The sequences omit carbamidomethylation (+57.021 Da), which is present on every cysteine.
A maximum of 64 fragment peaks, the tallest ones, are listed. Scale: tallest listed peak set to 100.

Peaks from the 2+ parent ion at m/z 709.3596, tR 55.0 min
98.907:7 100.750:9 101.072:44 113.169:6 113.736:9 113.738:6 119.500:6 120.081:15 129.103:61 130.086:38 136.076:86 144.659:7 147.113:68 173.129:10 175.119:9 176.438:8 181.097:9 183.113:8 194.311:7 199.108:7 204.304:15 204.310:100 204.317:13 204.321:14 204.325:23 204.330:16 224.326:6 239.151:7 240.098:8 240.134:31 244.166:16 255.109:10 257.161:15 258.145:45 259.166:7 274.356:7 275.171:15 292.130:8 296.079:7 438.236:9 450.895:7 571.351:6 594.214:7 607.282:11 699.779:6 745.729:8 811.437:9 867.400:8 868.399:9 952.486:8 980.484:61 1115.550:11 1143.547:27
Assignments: y1 (147.113) | y2 (275.171) | y3 (438.236) | y6 (811.437) | b5 (607.282) | b7 (867.400) | b8 (980.484) | b9 (1143.547) | y1-H2O (129.103) | y1-NH3 (130.086) | y2-H2O (257.161) | y2-NH3 (258.145) | b2-NH3 (255.109) | a8 (952.486) | a9 (1115.550) | internal-TP-H2O (181.097) | internal-TP (199.108) | internal-YQ (292.130) | imm(Q) (101.072) | imm(F) (120.081) | imm(Y) (136.076)
Ranked matches:
#1 DRFSTPYLYQK - 0.99
Error: +0.6 ppm; Measured neutral mass: 1416.705 Da

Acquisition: Digestion protease: trypsin. The instrument in this experiment was Q Exactive.